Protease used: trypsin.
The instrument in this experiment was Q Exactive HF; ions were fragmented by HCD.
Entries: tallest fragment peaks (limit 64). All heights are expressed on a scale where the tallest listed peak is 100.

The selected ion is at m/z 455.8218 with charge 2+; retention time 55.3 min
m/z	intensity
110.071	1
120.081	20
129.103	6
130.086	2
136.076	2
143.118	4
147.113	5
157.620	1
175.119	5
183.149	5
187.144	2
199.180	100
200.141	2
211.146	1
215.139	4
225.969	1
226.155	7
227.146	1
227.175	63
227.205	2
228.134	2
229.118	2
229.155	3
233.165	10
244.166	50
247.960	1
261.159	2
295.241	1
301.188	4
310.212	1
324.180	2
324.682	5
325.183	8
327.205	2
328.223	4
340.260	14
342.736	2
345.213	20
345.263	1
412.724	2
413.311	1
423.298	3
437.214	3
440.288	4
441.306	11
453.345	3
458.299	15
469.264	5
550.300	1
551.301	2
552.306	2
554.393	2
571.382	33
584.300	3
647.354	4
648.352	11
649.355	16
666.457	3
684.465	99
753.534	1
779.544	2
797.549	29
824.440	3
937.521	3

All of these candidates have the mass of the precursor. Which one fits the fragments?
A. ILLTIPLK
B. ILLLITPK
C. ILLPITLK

Final answer: B, ILLLITPK.

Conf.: 99%
Fragment matches: 129.103 (y1-H2O), 130.086 (y1-NH3), 147.113 (y1), 187.144 (int. IT-CO), 199.180 (a2), 215.139 (int. IT), 226.155 (y2-H2O), 227.175 (b2), 244.166 (y2), 310.212 (int. LIT-H2O), 327.205 (y3-H2O), 328.223 (int. LIT), 340.260 (b3), 342.736 (y6^2), 345.213 (y3), 440.288 (y4-H2O), 441.306 (int. LLIT), 453.345 (b4), 458.299 (y4), 571.382 (y5), 666.457 (y6-H2O), 684.465 (y6), 779.544 (y7-H2O), 797.549 (y7)